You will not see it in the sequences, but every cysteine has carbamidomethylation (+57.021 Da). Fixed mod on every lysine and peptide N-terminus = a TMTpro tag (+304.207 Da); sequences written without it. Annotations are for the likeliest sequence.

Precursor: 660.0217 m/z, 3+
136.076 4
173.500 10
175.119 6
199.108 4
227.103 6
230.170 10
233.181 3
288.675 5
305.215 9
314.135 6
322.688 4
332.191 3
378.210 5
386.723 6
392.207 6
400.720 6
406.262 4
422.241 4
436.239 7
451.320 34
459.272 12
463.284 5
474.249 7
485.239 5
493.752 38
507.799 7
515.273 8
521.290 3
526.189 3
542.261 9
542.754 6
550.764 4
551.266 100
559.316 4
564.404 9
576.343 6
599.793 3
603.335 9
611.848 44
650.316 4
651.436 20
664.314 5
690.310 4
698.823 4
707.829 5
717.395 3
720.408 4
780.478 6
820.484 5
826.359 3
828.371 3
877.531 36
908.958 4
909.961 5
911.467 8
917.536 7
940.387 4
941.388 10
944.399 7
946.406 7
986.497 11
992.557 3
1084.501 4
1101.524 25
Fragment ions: 451.32 y(1) | 564.40 y(2) | 651.44 y(3) | 780.48 y(4) | 877.53 y(5) | 992.56 y(6) | 576.34 b(2) | 288.68 b(2)++ | 332.19 b(3)++ | 400.72 b(4)++ | 436.24 b(5)++ | 986.50 b(6) | 493.75 b(6)++ | 1101.52 b(7) | 551.27 b(7)++ | 599.79 b(8)++ | 664.31 b(9)++ | 707.83 b(10)++ | 559.32 b(2)-NH3 | 392.21 b(4)-NH3++ | 485.24 b(6)-NH3++ | 1084.50 b(7)-NH3 | 542.26 b(7)-H2O++ | 542.75 b(7)-NH3++ | 698.82 b(10)-H2O++ | 199.11 int(PE-CO) | 227.10 int(PE) | 314.14 int(PES) | 305.22 whole tag
Best match: RDSHADDPESIK (confidence 0.99)
Modified residues: only the fixed ones; Precursor mass error: +1.0 ppm; Cleavages seen: 10 of 11

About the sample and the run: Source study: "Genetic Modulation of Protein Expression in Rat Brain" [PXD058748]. Species: Rattus norvegicus. Conditions of this sample: material: whole brain. Proteins were proteolysed with trypsin. Setup: Orbitrap Fusion, HCD.